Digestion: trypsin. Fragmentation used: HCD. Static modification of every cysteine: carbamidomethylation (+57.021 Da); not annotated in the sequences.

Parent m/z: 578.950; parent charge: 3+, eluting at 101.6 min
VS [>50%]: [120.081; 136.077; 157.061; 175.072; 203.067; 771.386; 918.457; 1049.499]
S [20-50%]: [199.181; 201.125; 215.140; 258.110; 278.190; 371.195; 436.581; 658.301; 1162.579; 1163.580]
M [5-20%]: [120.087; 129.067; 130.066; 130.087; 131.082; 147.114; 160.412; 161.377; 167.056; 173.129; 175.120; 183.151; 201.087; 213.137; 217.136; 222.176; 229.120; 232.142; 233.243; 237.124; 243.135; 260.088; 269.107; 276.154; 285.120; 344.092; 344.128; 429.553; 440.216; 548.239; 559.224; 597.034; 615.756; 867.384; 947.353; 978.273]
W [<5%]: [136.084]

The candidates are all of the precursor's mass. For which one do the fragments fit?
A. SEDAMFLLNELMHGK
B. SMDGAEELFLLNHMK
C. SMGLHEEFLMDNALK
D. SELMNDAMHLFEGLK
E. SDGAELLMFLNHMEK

Candidate E. How many b and y ions does each candidate match? 1 for A, 1 for B, 1 for C, 1 for D and 9 for E.

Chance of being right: 99%
Fragment matches:
y1+ +K	147.114
y2+ +E	276.154
y5+ +NHM	658.301
y6+ +L	771.386
y7+ +F	918.457
y8+ +M	1049.499
y9+ +L	1162.579
b2+ +SD	203.067
b3+ +G	260.088
y1-NH3+	130.087
a2+	175.072
internal GA	129.067
internal AE	201.087
internal EL-CO	215.140
internal EL	243.135
internal GAE	258.110
internal HM	269.107
internal GAEL	371.195
imm F	120.081
y9+ M+1	1163.580